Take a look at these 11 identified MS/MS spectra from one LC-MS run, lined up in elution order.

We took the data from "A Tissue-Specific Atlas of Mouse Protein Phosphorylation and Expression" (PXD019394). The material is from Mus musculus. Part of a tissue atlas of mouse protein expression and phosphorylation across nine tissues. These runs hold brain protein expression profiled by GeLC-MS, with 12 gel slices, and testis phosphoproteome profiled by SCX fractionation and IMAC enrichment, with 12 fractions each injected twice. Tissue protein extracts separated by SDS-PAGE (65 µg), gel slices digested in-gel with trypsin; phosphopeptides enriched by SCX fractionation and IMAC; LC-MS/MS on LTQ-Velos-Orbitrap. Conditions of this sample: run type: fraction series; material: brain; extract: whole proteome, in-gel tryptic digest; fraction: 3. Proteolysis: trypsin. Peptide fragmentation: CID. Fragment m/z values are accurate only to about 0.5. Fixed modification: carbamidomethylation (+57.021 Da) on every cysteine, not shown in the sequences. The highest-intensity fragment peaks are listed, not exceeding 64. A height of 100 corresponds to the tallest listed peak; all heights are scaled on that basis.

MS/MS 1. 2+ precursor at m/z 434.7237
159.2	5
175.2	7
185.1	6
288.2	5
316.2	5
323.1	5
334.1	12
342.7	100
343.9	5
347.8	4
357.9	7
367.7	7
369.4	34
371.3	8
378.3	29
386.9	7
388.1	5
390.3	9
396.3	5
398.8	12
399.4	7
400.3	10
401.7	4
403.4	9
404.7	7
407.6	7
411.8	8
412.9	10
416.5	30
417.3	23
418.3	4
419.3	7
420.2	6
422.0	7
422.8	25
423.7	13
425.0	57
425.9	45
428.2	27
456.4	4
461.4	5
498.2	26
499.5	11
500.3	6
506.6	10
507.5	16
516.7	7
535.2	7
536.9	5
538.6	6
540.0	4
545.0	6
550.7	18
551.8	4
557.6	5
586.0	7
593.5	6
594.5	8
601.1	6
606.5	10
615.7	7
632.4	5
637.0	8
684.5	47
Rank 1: LAWEHGR
ID confidence: 99%
Assigned peaks: 342.7 -> y5 2+ | 684.5 -> y5 | 369.4 -> y3 | 378.3 -> y6 2+ | 498.2 -> y4 | 371.3 -> b3 | 175.2 -> y1 | 185.1 -> b2 | 159.2 -> imm. W

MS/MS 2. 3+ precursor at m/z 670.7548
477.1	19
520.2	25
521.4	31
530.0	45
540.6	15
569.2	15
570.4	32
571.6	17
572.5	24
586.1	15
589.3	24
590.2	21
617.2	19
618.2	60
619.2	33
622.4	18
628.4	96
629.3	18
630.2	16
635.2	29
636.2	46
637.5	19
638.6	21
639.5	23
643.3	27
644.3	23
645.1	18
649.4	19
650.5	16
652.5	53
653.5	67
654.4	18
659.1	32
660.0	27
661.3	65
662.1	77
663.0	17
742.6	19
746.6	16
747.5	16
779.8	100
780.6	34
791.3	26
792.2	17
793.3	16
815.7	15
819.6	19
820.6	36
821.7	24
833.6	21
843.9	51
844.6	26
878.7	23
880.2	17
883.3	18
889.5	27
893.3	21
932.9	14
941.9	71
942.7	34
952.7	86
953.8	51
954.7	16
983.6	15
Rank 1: KPVKPPVSPKPILAQPVSK
ID confidence: 99%
Assigned peaks: 779.8 -> y15 2+ | 628.4 -> y18 3+ | 952.7 -> y9 | 941.9 -> y18 2+ | 953.8 -> y9 isotope | 843.9 -> y16 2+ | 530.0 -> b10 2+ | 635.2 -> b12 2+ | 791.3 -> b15 2+ | 589.3 -> y11 2+ | 833.6 -> b8 | 893.3 -> y17 2+ | 477.1 -> y9 2+ | 742.6 -> y7 | 746.6 -> b7

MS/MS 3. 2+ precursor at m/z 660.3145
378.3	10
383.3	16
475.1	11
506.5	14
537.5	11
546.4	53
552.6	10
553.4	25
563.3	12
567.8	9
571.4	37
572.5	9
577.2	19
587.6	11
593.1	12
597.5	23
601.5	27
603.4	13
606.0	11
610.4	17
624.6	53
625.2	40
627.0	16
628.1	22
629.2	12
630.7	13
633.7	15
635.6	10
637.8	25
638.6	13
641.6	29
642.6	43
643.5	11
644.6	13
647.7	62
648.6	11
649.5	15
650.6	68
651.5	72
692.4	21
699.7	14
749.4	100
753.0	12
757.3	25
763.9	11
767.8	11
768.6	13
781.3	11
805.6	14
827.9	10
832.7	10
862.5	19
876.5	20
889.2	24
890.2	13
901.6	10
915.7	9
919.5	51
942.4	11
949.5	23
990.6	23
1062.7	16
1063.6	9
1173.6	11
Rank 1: DLTAGLGENACAK
ID confidence: 99%
Assigned peaks: 749.4 -> y7 | 651.5 -> parent-H2O 2+ | 546.4 -> y11 2+ | 919.5 -> y9 | 571.4 -> b6 | 553.4 -> b6-H2O | 990.6 -> y10 | 692.4 -> y6 | 862.5 -> y8 | 610.4 -> b7-H2O | 383.3 -> b4-H2O | 563.3 -> y5 | 1173.6 -> b12 | 378.3 -> y3 | 572.5 -> b6 isotope

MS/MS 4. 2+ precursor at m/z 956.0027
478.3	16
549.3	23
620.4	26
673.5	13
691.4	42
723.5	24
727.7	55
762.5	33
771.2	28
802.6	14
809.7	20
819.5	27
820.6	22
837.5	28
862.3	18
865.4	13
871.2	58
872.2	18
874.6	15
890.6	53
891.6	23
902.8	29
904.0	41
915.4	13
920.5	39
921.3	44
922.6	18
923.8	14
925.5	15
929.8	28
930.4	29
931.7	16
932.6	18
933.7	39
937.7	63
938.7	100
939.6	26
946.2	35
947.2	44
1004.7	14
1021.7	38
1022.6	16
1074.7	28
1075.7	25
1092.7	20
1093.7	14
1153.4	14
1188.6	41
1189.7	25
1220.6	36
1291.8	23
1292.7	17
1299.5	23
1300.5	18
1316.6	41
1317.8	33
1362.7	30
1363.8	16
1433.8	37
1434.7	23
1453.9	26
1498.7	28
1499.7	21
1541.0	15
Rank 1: GISLSHQNLAAQAAATTEK
ID confidence: 99%
Assigned peaks: 871.2 -> y17 2+ | 727.7 -> y14 2+ | 890.6 -> y9 | 947.2 -> parent-H2O 2+ | 691.4 -> y7 | 1316.6 -> y13 | 1188.6 -> y12 | 1021.7 -> b10 | 1433.8 -> b15 | 1220.6 -> b12 | 1317.8 -> y13 isotope | 1362.7 -> b14 | 771.2 -> y15 2+ | 1074.7 -> y11 | 837.5 -> b8 | 819.5 -> y8 or b8-H2O | 1453.9 -> y14 | 620.4 -> y6 | 1189.7 -> y12 isotope | 723.5 -> b7 | 891.6 -> y9 isotope | 1291.8 -> b13 | 549.3 -> y5 | 1434.7 -> b15 isotope | 1092.7 -> b11 | 932.6 -> b9-H2O | 1292.7 -> b13 isotope | 478.3 -> y4 | 1363.8 -> b14 isotope | 1022.6 -> b10 isotope | 1541.0 -> y15 | 1093.7 -> b11 isotope | 1004.7 -> b10-NH3

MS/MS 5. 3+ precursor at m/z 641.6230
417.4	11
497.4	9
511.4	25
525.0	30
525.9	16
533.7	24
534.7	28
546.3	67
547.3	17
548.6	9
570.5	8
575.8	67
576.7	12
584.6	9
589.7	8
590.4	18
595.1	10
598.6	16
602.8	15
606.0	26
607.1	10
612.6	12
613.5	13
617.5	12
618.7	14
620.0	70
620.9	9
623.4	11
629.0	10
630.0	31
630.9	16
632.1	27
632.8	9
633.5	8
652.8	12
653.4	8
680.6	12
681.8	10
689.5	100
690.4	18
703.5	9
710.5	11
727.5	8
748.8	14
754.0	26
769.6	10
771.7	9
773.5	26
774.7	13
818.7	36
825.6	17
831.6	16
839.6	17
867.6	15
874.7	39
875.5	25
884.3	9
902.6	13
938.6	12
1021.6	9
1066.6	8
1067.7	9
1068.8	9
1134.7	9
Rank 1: DHFM[+15.9949]DGFFHQVEEIR
ID confidence: 95%
Assigned peaks: 546.3 -> y4 | 575.8 -> b9 2+ | 874.7 -> b14 2+ | 818.7 -> b13 2+ | 773.5 -> y6 | 774.7 -> y6 isotope | 417.4 -> y3

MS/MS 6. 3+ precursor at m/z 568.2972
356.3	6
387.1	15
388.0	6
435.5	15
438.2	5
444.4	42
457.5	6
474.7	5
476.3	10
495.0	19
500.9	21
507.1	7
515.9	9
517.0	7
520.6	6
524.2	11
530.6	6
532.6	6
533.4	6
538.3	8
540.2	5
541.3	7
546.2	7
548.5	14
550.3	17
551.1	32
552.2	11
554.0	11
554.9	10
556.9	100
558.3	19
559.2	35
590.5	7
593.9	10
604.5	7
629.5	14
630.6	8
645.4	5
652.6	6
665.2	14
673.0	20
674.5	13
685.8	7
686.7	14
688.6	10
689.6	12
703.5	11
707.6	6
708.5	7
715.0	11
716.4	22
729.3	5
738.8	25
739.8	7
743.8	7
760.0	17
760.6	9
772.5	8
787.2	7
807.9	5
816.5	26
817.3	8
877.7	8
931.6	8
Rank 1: GGLQSFLLDPAQTEAR
ID confidence: 99%
Assigned peaks: 556.9 -> y10 2+ | 444.4 -> y8 2+ | 816.5 -> b8 | 738.8 -> y13 2+ | 500.9 -> y9 2+ | 550.3 -> b11 2+ | 674.5 -> y12 2+ | 703.5 -> b7 | 476.3 -> y4 | 931.6 -> b9 | 817.3 -> b8 isotope | 772.5 -> y7 | 604.5 -> y5 | 356.3 -> b4

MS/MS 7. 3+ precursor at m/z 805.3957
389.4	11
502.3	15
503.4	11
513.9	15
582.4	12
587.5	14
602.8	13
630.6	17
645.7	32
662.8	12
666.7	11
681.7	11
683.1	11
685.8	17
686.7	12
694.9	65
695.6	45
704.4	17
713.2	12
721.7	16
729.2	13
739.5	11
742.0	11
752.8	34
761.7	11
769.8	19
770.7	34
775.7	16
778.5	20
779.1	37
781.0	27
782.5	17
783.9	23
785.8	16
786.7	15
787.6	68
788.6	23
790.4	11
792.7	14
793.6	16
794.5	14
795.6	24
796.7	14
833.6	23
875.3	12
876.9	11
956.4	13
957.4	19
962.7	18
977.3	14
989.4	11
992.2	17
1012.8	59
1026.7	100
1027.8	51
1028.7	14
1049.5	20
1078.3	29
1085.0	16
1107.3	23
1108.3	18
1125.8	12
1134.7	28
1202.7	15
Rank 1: FVLNLSTAQVEYSEDQQAMLK
ID confidence: 90%
Assigned peaks: 1012.8 -> b18 2+ | 1078.3 -> b19 2+ | 833.6 -> y7 | 1049.5 -> y9 | 962.7 -> y8 | 1085.0 -> y19 2+ | 775.7 -> b7 | 1202.7 -> b11 | 977.3 -> b17 2+ | 587.5 -> b5

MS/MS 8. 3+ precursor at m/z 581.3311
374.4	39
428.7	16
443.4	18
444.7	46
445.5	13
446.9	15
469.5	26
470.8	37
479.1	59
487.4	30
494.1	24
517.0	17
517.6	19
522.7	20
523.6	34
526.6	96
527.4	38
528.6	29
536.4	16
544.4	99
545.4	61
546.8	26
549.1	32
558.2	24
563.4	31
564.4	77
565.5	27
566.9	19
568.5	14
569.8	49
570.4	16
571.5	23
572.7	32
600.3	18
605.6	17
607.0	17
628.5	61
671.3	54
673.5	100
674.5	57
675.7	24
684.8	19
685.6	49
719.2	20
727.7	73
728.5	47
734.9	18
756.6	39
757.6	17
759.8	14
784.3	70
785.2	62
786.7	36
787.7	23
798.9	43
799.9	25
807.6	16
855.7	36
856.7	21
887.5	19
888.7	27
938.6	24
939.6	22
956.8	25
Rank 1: TGEGGLLQVTLEGINLK
ID confidence: 99%
Assigned peaks: 673.5 -> y6 | 544.4 -> y5 | 628.5 -> b7 or b13 2+ | 479.1 -> b10 2+ | 674.5 -> y6 isotope | 671.3 -> y12 2+ | 444.7 -> y8 2+ | 798.9 -> b16 2+ | 756.6 -> b8 | 374.4 -> y3 | 786.7 -> y7 | 855.7 -> b9 | 487.4 -> y4 | 469.5 -> y4-H2O | 494.1 -> y9 2+ | 558.2 -> y10 2+ | 938.6 -> b10-H2O | 787.7 -> y7 isotope | 856.7 -> b9 isotope | 757.6 -> b8 isotope | 428.7 -> b9 2+

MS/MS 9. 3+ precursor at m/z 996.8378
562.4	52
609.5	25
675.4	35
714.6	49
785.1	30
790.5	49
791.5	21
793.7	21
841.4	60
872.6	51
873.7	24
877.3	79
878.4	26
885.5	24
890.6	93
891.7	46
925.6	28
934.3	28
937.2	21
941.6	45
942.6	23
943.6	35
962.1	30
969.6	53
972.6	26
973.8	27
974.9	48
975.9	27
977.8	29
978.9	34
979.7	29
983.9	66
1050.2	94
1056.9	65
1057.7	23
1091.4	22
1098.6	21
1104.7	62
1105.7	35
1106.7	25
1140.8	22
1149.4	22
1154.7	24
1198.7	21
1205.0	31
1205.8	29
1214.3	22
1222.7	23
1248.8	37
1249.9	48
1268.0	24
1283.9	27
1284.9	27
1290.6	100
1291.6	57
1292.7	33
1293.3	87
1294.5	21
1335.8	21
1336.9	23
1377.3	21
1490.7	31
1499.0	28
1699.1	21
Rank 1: TILM[+15.9949]QSSLPQAQLASIWNLSDIDQDGK
ID confidence: 90%
Assigned peaks: 1290.6 -> y11 | 1050.2 -> y19 2+ | 890.6 -> b8 | 877.3 -> y8 | 1056.9 -> b19 2+ | 1104.7 -> y10 | 1291.6 -> y11 isotope | 969.6 -> b9-H2O | 562.4 -> y5 | 714.6 -> b13 2+ | 790.5 -> y7 | 891.7 -> b8 isotope | 675.4 -> y6 | 1105.7 -> y10 isotope | 1490.7 -> y13 | 1499.0 -> b14 | 934.3 -> b17-H2O 2+ | 972.6 -> y9-H2O | 878.4 -> y8 isotope | 1091.4 -> b20-H2O 2+ | 1214.3 -> b22 2+ | 1699.1 -> b16 | 791.5 -> y7 isotope | 1335.8 -> b24 2+ | 793.7 -> b15 2+

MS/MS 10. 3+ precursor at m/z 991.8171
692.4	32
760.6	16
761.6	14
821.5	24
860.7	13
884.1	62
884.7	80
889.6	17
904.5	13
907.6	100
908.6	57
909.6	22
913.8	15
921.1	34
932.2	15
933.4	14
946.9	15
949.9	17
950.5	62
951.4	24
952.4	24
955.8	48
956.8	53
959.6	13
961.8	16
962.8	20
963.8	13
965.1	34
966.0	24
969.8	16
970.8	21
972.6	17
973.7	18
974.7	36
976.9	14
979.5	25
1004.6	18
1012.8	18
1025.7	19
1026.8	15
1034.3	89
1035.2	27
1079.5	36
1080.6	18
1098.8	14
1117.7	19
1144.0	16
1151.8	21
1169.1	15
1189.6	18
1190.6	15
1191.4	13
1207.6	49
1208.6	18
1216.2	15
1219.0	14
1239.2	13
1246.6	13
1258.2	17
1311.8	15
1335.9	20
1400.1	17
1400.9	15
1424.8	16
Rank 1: VPTTVFDFPPPLLDQVQEEECEVER
ID confidence: 90%
Assigned peaks: 907.6 -> b8 | 1034.3 -> y17 2+ | 884.1 -> b16 2+ | 950.5 -> y7 | 908.6 -> b8 isotope | 1207.6 -> y9 | 1079.5 -> y8 | 692.4 -> y5 | 821.5 -> y6 | 951.4 -> y7 isotope | 1335.9 -> b23 2+ | 1208.6 -> y9 isotope | 1080.6 -> y8 isotope | 1004.6 -> b9 | 1189.6 -> y9-H2O | 1012.8 -> b18 2+ | 1424.8 -> b13 | 1311.8 -> b12

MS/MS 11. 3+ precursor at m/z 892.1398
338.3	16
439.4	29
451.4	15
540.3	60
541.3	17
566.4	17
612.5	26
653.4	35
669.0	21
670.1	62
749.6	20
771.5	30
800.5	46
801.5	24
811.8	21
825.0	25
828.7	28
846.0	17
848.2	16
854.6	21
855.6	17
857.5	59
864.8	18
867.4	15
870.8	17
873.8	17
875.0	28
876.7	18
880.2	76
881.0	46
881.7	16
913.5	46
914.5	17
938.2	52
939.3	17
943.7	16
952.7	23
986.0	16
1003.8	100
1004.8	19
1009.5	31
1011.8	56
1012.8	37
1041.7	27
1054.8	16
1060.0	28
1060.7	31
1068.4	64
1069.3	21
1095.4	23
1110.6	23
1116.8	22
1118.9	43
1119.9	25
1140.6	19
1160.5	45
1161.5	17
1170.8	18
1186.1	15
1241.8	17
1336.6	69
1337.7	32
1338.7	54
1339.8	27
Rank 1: EEATGGLLGGPQLLPAEGALFLTTYR
ID confidence: 99%
Assigned peaks: 1336.6 -> b14 | 1068.4 -> b22 2+ | 670.1 -> y12 2+ | 540.3 -> y4 | 1011.8 -> b21 2+ | 1338.7 -> y12 | 938.2 -> b20 2+ | 913.5 -> y7 | 800.5 -> y6 | 1118.9 -> b23 2+ | 653.4 -> y5 | 1337.7 -> b14 isotope | 1009.5 -> y19 2+ | 771.5 -> b8 | 439.4 -> y3 | 828.7 -> b9 | 1339.8 -> y12 isotope | 1041.7 -> y9 | 612.5 -> b13 2+ | 801.5 -> y6 isotope | 1110.6 -> b12 | 952.7 -> y18 2+ | 669.0 -> b14 2+ | 1170.8 -> y10 | 914.5 -> y7 isotope | 1241.8 -> y11 or b25-H2O 2+ | 541.3 -> y4 isotope | 846.0 -> b18 2+ | 943.7 -> y18-H2O 2+ | 338.3 -> y2 | 881.7 -> b19 2+ | 867.4 -> b10-H2O